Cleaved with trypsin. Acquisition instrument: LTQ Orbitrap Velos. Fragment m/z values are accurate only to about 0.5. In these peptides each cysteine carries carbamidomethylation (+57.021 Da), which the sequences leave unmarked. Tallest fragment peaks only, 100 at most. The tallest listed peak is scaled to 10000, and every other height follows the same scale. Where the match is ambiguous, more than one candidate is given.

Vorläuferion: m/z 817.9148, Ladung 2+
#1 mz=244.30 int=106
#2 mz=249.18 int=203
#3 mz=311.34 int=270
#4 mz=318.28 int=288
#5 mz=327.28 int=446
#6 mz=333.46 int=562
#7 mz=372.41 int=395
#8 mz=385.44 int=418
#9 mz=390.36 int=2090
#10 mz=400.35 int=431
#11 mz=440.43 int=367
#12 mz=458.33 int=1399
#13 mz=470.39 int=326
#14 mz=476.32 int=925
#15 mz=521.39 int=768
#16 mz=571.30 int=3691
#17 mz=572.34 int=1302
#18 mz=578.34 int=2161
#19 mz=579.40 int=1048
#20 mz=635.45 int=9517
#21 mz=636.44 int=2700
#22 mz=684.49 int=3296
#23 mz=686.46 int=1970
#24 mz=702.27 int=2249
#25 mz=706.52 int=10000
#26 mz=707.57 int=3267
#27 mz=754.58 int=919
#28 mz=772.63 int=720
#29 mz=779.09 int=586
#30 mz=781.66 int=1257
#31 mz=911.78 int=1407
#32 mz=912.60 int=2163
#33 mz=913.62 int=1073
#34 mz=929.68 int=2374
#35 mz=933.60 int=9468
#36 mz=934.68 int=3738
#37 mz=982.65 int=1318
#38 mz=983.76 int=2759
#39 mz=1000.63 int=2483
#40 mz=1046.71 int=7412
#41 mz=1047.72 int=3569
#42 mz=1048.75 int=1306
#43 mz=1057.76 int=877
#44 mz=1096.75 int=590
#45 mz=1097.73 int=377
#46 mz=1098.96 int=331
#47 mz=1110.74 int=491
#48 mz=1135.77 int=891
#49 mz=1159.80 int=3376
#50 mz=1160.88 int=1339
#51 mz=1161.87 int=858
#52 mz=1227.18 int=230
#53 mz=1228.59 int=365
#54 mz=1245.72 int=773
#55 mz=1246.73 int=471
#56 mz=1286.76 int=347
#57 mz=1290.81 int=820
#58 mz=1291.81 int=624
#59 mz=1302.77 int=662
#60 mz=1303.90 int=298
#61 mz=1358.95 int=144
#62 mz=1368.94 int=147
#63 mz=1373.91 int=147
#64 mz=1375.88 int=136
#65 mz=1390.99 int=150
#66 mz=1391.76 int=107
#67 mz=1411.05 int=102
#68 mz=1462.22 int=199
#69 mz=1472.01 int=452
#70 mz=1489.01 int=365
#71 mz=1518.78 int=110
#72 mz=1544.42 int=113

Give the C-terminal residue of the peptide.
K = lysine.

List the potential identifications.
TGGEMLLNLAGGMGSVK
Match confidence: very strong
Close rivals: none found

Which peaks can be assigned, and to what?
327.28 b4-H2O | 333.46 y3 | 372.41 y4-H2O | 390.36 y4 | 458.33 b5-H2O | 476.32 b5 | 521.39 y5 | 571.30 b6-H2O | 572.34 b6-H2O isotope | 578.34 y6 | 579.40 y6 isotope | 635.45 y7 | 636.44 y7 isotope | 684.49 b7-H2O | 706.52 y8 | 707.57 y8 isotope | 912.60 b9-NH3 | 913.62 b9-NH3 isotope | 929.68 b9 | 933.60 y10 | 934.68 y10 isotope | 982.65 b10-H2O | 1000.63 b10 | 1046.71 y11 | 1047.72 y11 isotope | 1057.76 b11 | 1096.75 b12-H2O | 1159.80 y12 | 1160.88 y12 isotope | 1228.59 b13-NH3 | 1245.72 b13 | 1246.73 b13 isotope | 1290.81 y13 | 1291.81 y13 isotope | 1302.77 b14 | 1303.90 b14 isotope | 1489.01 b16

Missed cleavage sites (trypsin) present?
Missed cleavages: none.